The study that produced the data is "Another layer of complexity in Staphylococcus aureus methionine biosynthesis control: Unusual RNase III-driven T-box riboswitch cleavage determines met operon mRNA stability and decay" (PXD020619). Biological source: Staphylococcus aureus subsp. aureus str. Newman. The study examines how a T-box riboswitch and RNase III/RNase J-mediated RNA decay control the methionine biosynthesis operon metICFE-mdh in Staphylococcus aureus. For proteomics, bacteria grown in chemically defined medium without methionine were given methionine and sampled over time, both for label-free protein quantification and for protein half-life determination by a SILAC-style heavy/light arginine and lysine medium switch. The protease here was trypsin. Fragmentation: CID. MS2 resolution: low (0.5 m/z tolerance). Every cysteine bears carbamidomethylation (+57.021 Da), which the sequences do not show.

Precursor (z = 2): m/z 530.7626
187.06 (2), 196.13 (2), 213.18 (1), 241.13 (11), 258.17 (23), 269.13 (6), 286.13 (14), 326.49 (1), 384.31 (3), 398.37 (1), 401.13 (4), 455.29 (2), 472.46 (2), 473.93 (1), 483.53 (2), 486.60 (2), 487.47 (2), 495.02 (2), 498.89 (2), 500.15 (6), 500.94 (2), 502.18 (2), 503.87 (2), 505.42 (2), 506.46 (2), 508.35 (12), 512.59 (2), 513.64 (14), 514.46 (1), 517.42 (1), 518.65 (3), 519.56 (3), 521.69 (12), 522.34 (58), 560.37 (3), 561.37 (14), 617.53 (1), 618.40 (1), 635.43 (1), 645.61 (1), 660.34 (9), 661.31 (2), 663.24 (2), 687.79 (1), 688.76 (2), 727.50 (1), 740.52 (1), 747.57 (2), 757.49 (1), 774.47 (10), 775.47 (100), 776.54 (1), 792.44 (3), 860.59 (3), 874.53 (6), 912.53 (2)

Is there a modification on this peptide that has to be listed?
Yes. Present: a heavy SILAC label on K8.

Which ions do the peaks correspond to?
y2 +NK(+8) (269.13); y4 +YE (561.37); y5 +V (660.34); y6 +D (775.47); y7 +V (874.53); b2 +WV (286.13); b3 +D (401.13); b4 +V (500.15); b6 +YE (792.44); b6-18 (774.47); a2 (258.17); precursor-18^2+ (521.69); y5 M+1 (661.31); y6 M+1 (776.54)

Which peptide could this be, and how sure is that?
WVDVYENK(+8)
Confidence: 0.99

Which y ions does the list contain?
y2, y4, y5, y6 and y7.